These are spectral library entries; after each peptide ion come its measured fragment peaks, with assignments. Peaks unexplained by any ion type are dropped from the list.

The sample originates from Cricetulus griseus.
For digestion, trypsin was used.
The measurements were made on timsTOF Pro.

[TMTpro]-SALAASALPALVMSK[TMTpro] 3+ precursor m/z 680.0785
141.10; 1.00 (PA-CO internal)
169.10; 0.71 (PA internal)
282.18; 0.11 (ALP internal)
381.25; 0.03 (PALV internal)
392.25; 0.09 (b1)
435.29; 0.07 (a2)
451.32; 0.18 (y1)
463.28; 0.32 (b2)
520.34; 0.03 (y2-H2O)
538.35; 0.42 (y2)
548.37; 0.07 (a3)
576.37; 0.84 (b3)
647.40; 0.79 (b4)
669.39; 0.64 (y3)
690.45; 0.04 (a5)
718.44; 0.58 (b5)
768.46; 0.35 (y4)
777.48; 0.04 (a6)
787.46; 0.84 (b6-H2O)
805.47; 0.64 (b6)
848.51; 0.10 (a7)
858.50; 0.51 (b7-H2O)
876.51; 0.74 (b7)
881.55; 0.13 (y5)
952.58; 0.03 (y6)
961.60; 0.02 (a8)
989.59; 0.33 (b8)
1049.64; 0.10 (y7)
1157.67; 0.04 (b10)
Confidence: 0.99

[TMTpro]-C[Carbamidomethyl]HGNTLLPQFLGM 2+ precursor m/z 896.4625
101.07; 0.05 (immonium Q)
110.07; 0.18 (immonium H)
150.06; 0.04 (y1)
373.18; 0.10 (PQF internal)
602.29; 0.04 (b2)
692.34; 0.47 (y6)
773.37; 0.10 (b4)
856.39; 0.15 (b5-H2O)
874.41; 0.25 (b5)
959.50; 0.26 (a6)
969.49; 0.15 (b6-H2O)
987.50; 0.50 (b6)
1100.58; 1.00 (b7)
1197.65; 0.22 (b8)
1325.69; 0.39 (b9)
1472.76; 0.22 (b10)
1642.88; 0.05 (b12)
Confidence: 0.99

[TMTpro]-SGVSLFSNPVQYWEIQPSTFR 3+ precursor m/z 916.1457
120.08; 1.00 (immonium F)
136.08; 0.23 (immonium Y)
158.09; 0.13 (y1-NH3)
175.12; 0.30 (y1)
325.19; 0.14 (PVQ internal)
548.34; 0.14 (b3)
607.32; 0.62 (y5)
617.35; 0.11 (b4-H2O)
635.37; 0.31 (b4)
735.38; 0.35 (y6)
748.45; 0.74 (b5)
848.46; 0.23 (y7)
895.52; 0.51 (b6)
964.53; 0.20 (b7-H2O)
977.51; 0.40 (y8)
982.55; 0.26 (b7)
1078.58; 0.10 (b8-H2O)
1096.59; 0.49 (b8)
1163.58; 0.39 (y9)
1292.73; 0.14 (b10)
1326.65; 0.20 (y10)
1403.73; 0.10 (b11-NH3)
1583.85; 0.43 (b12)
Confidence: 0.99

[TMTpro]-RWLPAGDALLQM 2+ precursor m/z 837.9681
699.42; 0.14 (b10^2)
760.48; 0.06 (b3)
829.46; 0.05 (precursor-NH3^2)
928.56; 0.04 (b5)
1100.62; 0.32 (b7)
1171.65; 0.31 (b8)
1284.74; 0.57 (b9)
1525.88; 0.24 (b11)
1674.93; 1.00 (precursor)
Confidence: 0.98